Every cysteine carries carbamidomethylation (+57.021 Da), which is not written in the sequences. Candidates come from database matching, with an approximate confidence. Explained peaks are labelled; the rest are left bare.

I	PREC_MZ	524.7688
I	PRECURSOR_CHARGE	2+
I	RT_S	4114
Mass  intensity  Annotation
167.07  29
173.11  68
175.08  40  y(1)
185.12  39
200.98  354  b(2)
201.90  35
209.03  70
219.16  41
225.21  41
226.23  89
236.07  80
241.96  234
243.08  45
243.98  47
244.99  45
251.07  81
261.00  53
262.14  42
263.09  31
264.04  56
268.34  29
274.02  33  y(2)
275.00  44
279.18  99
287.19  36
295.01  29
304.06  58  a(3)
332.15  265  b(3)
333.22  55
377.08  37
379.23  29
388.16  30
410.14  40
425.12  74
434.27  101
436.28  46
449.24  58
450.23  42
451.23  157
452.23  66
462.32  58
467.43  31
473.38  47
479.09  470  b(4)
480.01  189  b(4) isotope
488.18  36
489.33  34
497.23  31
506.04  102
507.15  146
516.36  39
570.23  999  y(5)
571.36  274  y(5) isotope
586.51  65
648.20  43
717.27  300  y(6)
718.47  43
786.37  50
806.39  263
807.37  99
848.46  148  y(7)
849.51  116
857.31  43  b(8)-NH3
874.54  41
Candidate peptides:
  AEMFPAQVR - 99%
Mods: none
Calculated monoisotopic mass: 1047.5172 Da
Matched intensity: 49%
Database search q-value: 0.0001
Taxon: Escherichia coli

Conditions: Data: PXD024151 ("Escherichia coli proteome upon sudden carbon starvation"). Taxon: Escherichia coli. Sample conditions: material: cells. Peptides were generated by digestion with trypsin. Instrument = LTQ Orbitrap Elite; fragmentation = CID. Fragments were measured at unit resolution, so match them within 0.5 m/z.